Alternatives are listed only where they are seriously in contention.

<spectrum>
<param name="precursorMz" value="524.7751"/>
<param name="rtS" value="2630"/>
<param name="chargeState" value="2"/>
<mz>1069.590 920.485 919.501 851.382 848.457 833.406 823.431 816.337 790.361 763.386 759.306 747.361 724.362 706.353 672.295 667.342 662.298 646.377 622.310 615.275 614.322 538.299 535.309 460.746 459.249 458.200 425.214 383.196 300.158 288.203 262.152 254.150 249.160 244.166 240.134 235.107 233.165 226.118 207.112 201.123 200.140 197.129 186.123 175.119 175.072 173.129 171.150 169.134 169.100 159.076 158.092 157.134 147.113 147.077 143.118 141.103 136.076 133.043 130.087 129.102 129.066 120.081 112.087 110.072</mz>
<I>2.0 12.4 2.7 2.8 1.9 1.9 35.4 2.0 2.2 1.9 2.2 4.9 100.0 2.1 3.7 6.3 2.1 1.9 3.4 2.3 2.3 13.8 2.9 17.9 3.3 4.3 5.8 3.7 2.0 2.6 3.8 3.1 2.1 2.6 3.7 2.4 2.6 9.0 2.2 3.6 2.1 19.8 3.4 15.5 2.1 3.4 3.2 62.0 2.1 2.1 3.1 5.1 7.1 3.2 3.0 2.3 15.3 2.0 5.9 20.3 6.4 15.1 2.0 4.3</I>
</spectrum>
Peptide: GAPVGELYSR, probability 99%
Formula: C46H73N13O15 | Monoisotopic mass: 1047.5349 Da | Precursor error: +0.7 ppm | Bond coverage: 8 of 9 | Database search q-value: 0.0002 | From protein: RRM domain-containing protein (GEV33_007274, A0A8J6LB88) | Taxon: Tenebrio molitor | Neutral mass: 1047.536 Da
Fragment assignments: [(112.087, "immonium R-NH3"), (129.066, "b2"), (136.076, "immonium Y"), (158.092, "y1-NH3"), (169.134, "PV-CO internal"), (175.119, "y1"), (197.129, "PV internal"), (226.118, "b3"), (254.150, "PVG internal"), (262.152, "y2"), (300.158, "GEL internal"), (383.196, "PVGE internal"), (425.214, "y3"), (460.746, "y8^2"), (538.299, "y4"), (667.342, "y5"), (706.353, "y6-H2O"), (724.362, "y6"), (823.431, "y7"), (920.485, "y8")]

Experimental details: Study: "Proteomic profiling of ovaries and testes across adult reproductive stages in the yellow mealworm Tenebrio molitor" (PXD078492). The analysed material came from Tenebrio molitor. Conditions of this sample: material: ovary; time: 1 days post-eclosion. The protease used was trypsin. The instrument was Q Exactive HF, and the fragmentation method was HCD.